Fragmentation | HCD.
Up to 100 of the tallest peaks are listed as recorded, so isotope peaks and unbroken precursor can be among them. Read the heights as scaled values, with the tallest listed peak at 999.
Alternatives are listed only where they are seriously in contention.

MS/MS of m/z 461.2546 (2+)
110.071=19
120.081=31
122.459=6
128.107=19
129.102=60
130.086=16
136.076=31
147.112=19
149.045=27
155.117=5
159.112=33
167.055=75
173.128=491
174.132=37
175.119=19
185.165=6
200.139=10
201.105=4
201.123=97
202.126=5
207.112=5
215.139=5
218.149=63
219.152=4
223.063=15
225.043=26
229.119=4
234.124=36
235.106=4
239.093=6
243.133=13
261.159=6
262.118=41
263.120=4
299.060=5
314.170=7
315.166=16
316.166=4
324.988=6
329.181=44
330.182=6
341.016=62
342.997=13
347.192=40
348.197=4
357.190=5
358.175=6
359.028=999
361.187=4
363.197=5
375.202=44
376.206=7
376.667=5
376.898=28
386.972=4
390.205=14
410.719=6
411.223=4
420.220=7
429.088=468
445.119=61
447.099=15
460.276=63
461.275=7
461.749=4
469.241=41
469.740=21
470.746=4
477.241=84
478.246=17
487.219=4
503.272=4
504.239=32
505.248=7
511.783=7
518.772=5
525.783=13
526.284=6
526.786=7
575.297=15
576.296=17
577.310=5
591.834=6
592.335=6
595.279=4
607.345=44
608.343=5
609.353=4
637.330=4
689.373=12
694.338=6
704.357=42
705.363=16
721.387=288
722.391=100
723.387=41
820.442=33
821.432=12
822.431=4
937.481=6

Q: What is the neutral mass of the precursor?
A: The calculation (m/z − 1.00728) × 2 returns 920.495 Da.

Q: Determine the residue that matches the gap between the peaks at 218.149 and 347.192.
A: The gap is 129.043, which matches glutamate (E), residue mass 129.043.

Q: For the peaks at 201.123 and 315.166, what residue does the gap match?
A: The step is 114.043; asparagine (N) has residue mass 114.043 and matches it.

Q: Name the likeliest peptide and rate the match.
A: TVNFLEAK
P(correct): 0.99

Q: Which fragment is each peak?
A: y1 (147.11); y2 (218.15); y3 (347.19); y5 (607.35); y6 (721.39); b2 (201.12); b3 (315.17); b6 (704.36); y1-H2O (129.10); y1-NH3 (130.09); y2-H2O (200.14); y3-H2O (329.18); a2 (173.13); internal LEA (314.17); internal VNF (361.19); internal NFL (375.20); internal FLE (390.21); immonium F (120.08); a2 iso1 (174.13); b2 iso1 (202.13); y2 iso1 (219.15); y3-H2O iso1 (330.18); y3 iso1 (348.20); internal NFL iso1 (376.21); y5 iso1 (608.34); b6 iso1 (705.36); y6 iso1 (722.39); y6 iso2 (723.39)

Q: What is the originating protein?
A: Histone-arginine methyltransferase CARM1 (CARM1, Q86X55), residues 356 to 363.